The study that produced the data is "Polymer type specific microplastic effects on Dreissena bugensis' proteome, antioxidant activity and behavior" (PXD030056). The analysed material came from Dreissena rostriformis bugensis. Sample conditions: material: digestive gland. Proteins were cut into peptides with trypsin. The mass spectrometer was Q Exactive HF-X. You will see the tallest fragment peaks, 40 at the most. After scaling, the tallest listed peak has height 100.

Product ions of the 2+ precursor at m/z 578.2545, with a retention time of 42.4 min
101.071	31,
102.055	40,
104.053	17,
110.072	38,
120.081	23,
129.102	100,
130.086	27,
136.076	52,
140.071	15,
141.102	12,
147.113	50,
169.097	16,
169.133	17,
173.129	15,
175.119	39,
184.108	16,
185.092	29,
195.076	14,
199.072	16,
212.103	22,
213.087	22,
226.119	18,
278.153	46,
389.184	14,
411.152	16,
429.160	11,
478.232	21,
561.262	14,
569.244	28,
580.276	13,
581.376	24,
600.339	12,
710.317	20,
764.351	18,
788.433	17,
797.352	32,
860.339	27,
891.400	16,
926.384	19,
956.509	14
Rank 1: QTESMTAEMK [near certain]
PTMs: none | Monoisotopic mass: 1154.4948 Da | Mass error: -0.3 ppm | Bonds covered: 5 of 9 | Order not fixed by the main ion series: Q1-E3, M5-T6, A7-E8
Fragment matches:
mz,ion
101.071,a(1)
102.055,imm E
104.053,imm M
129.102,y(1)-18
130.086,y(1)-17
147.113,y(1)
212.103,b(2)-18
213.087,b(2)-17
278.153,y(2)
389.184,y(3)-18
429.160,b(4)-17
478.232,y(4)
569.244,precursor-18^2
710.317,y(6)
797.352,y(7)
860.339,b(8)-18